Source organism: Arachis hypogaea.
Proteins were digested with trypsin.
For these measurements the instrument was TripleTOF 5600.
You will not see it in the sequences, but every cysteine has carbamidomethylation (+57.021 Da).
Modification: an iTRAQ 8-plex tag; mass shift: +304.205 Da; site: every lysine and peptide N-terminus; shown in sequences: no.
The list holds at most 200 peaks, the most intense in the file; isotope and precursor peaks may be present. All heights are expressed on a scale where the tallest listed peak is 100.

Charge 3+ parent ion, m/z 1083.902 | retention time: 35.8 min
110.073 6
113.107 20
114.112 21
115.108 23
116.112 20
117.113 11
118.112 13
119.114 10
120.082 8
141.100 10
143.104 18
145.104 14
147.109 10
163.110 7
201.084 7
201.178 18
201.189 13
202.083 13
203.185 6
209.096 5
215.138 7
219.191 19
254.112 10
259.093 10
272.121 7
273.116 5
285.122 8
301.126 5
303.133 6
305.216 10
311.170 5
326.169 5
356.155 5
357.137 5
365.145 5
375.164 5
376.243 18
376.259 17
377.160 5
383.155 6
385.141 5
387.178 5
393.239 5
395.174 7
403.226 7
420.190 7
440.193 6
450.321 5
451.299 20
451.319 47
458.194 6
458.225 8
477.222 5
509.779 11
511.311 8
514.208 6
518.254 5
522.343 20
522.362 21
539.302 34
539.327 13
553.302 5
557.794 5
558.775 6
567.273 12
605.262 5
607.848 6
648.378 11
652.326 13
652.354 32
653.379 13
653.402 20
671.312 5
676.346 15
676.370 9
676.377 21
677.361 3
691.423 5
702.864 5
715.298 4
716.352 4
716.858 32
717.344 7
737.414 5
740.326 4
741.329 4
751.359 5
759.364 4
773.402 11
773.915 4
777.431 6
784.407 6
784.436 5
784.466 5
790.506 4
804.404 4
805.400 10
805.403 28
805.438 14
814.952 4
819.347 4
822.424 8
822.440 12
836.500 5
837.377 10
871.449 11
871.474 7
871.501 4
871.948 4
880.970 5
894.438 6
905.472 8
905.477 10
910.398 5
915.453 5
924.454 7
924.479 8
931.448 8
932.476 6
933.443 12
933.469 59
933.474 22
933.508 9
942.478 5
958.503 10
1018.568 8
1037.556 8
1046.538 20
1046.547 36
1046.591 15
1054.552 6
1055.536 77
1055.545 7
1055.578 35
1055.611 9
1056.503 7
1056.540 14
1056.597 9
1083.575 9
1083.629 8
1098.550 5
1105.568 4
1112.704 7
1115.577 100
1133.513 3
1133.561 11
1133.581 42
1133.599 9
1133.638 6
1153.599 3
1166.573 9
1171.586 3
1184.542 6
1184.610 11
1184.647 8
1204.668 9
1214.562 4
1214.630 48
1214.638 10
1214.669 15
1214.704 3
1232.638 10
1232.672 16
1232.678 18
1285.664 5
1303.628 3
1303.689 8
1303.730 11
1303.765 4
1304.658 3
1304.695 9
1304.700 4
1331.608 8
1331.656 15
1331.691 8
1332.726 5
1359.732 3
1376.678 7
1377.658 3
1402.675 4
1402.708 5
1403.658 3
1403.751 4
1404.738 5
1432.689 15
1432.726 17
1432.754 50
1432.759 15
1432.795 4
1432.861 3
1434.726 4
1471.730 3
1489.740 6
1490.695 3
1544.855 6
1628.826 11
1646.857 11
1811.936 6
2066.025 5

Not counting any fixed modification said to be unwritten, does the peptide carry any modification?
No modification to report.

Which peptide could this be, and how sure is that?
1) AYHEQLSVAEITNSAFEPSSMMAK (confident, 99%)

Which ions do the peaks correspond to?
y1 (451.319), y2 (522.362), y3 (653.402), y4 (784.436), y5 (871.474), y6 (958.503), y7 (1055.545), y8 (1184.610), y9 (1331.656), y10 (1402.708), y11 (1489.740), b1 (376.243), b2 (539.302), b3 (676.370), b4 (805.403), b5 (933.474), b6 (1046.547), b7 (1133.581), b8 (1232.672), b9 (1303.689), b9++ (652.354), b10 (1432.726), b10++ (716.858), b11++ (773.402), b12 (1646.857), b13++ (880.970), b14++ (924.479), b16 (2066.025), y7-H2O (1037.556), y8-H2O (1166.573), y11-H2O (1471.730), b5-H2O (915.453), b5-H2O++ (458.225), b7-H2O (1115.577), b7-NH3++ (558.775), b8-H2O (1214.638), b9-H2O (1285.664), b12-H2O (1628.826), a2 (511.311), a3 (648.378), a5 (905.477), a10 (1404.738), internal PSS-H2O (254.112), internal PSS (272.121), internal NSA (273.116), internal NSAF (420.190), imm(H) (110.073), reporter ion (113.107), reporter ion (114.112), reporter ion (115.108), reporter ion (116.112), reporter ion (117.113), reporter ion (118.112), reporter ion (119.114)

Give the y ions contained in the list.
y1, y2, y3, y4, y5, y6, y7, y8, y9, y10 and y11.

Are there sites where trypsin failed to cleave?
It has none.

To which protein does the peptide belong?
Tubulin alpha chain (Ahy_A07g033303, A0A445BU13), residues 281 to 304.